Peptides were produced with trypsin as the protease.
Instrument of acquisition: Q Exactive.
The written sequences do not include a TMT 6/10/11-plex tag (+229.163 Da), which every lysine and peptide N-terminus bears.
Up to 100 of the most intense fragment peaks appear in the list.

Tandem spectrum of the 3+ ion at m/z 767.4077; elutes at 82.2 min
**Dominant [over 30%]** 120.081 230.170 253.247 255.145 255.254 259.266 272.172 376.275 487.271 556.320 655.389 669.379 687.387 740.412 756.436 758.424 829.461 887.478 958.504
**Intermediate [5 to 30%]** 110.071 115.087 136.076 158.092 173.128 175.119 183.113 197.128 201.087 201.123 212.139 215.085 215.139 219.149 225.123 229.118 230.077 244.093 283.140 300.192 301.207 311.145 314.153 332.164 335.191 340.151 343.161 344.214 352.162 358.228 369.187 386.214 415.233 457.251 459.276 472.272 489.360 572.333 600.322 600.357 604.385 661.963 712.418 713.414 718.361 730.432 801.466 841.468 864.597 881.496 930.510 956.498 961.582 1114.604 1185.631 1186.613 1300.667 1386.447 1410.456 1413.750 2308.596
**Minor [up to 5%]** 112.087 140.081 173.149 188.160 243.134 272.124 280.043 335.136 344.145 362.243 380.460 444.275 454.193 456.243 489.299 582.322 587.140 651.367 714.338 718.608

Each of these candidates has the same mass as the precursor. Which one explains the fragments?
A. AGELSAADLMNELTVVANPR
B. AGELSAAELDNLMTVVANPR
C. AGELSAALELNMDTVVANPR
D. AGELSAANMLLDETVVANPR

B

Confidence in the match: 99%
Labelled peaks: b6 at 758.424; b8 at 958.504; b5 at 687.387; b7 at 829.461; y8 at 887.478; intact tag at 230.170; y2-17 at 255.145; b3 at 487.271; y7 at 756.436; b6-18 at 740.412; b5-18 at 669.379; y2 at 272.172; y5 at 556.320; y6 at 655.389; internal-LS at 201.123; y1 at 175.119; b4 at 600.357; y4 at 457.251; internal-AE at 201.087; internal-DN at 230.077; b10 at 1186.613; y3-17 at 369.187; a8 at 930.510; b12 at 1413.750; internal-LDN at 343.161; internal-LD at 229.118; y3 at 386.214; b2 at 358.228; a3 at 459.276; b11 at 1300.667; b1 at 301.207; a6 at 730.432; internal-EL-18 at 225.123; internal-MTV at 332.164; internal-TVV at 300.192; internal-ANP at 283.140; internal-MTV-18 at 314.153; y10 at 1114.604; internal-LS-18 at 183.113; internal-EL-28 at 215.139; internal-LS-28 at 173.128; y1-17 at 158.092; a7 at 801.466; internal-EL at 243.134; internal-AAE at 272.124; Imm-R-17 at 112.087; internal-LDNL at 456.243